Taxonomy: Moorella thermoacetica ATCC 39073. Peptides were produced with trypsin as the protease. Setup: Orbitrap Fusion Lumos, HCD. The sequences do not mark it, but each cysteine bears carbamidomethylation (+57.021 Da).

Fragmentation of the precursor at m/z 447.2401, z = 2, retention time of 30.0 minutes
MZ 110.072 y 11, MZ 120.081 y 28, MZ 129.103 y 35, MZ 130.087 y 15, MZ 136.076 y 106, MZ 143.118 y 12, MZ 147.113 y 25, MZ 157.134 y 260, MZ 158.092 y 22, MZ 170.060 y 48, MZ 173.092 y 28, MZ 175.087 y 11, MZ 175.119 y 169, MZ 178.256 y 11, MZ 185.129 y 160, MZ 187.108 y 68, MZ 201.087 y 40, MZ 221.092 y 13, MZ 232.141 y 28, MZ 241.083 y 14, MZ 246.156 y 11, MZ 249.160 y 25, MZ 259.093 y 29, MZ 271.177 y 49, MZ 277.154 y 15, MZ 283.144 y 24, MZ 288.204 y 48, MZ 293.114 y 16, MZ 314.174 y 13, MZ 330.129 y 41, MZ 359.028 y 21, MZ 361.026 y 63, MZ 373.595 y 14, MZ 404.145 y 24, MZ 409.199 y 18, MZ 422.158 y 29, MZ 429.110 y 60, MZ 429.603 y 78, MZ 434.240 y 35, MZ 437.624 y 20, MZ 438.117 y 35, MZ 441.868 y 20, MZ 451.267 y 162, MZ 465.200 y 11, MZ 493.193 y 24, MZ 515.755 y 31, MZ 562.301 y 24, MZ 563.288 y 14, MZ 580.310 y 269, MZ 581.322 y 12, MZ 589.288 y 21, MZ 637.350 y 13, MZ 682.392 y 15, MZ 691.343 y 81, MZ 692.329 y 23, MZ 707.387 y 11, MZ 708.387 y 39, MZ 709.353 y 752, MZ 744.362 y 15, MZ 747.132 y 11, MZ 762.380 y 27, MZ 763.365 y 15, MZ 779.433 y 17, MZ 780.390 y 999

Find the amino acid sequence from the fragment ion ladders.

Neutral precursor mass: 892.466 Da, from m/z 447.2401 at charge 2+.

With water plus a proton (19.018) as the starting point, the y ladder from the C-terminus reads:
y1 175.119: +156.101 = R
y2 288.204: +113.085 = L/I
y3 451.267: +163.063 = Y
y4 580.310: +129.043 = E
y5 709.353: +129.043 = E
y6 780.390: +71.037 = A
Remainder from the last y ion to MH+: 113.08 = L/I

b ladder (N-terminus first), start = proton (1.007):
b2 185.129: +184.122 = a gap, perhaps A + L/I
b3 314.174: +129.045 = E

The peptide in the match is IAEEYIR, at 892.465 Da by calculation. The ladders do not distinguish L from I.

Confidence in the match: secure, 99%
Fragment ions:
- 136.076: Y immonium
- 157.134: a2
- 158.092: y1-NH3
- 173.092: int(AE-CO)
- 175.119: y1
- 185.129: b2
- 201.087: int(AE)
- 241.083: int(EE-H2O)
- 249.160: int(YI-CO)
- 259.093: int(EE)
- 271.177: y2-NH3
- 277.154: int(YI)
- 288.204: y2
- 293.114: int(EY)
- 314.174: b3
- 330.129: int(AEE)
- 404.145: int(EEY-H2O)
- 422.158: int(EEY)
- 434.240: y3-NH3
- 451.267: y3
- 493.193: int(AEEY)
- 562.301: y4-H2O
- 563.288: y4-NH3
- 580.310: y4
- 691.343: y5-H2O
- 692.329: y5-NH3
- 709.353: y5
- 762.380: y6-H2O
- 763.365: y6-NH3
- 780.390: y6